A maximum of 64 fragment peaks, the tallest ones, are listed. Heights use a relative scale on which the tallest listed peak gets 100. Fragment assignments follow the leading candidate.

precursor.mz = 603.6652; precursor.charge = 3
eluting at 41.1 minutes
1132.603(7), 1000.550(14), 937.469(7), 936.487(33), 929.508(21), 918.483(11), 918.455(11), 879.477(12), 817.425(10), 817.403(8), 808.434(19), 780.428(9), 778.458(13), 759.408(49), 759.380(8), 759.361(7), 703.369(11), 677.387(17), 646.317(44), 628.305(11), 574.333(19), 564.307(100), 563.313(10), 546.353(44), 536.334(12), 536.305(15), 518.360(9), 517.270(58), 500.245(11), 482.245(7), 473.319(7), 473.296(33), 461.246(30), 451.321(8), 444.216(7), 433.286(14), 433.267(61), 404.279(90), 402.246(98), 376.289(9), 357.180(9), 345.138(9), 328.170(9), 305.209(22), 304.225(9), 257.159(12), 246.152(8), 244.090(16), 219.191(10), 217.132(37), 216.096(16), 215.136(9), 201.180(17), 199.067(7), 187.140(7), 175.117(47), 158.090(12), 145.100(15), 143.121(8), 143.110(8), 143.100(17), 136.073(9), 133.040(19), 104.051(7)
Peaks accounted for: 433.267 b1, 175.117 y1, 546.353 b2, 461.246 y4, 305.209 whole tag, 574.333 y5, 677.387 b3, 778.458 b4, 158.090 y1-NH3, 918.455 y8, 703.369 y6, 817.425 y7, 518.360 a2, 345.138 internal TNE, 357.180 y3-NH3, 246.152 y2, 104.051 imm. M, 1132.603 y10, 444.216 y4-NH3
Top hit: [iTRAQ8plex]-QLMTLTNELSQAR
Confidence in the match: 99%
Lower-ranked matches: none
Modified residues: an iTRAQ 8-plex tag on the N-terminus; Mass error: -1.7 ppm; Share of listed intensity explained: 27%; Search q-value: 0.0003; Taxon: Felis catus; Observed mass: 1807.974 Da

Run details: The biological source of the sample is Felis catus. Sample conditions: time: 7 days post-infection. Proteins were subjected to digestion with trypsin. Instrument: TripleTOF 5600.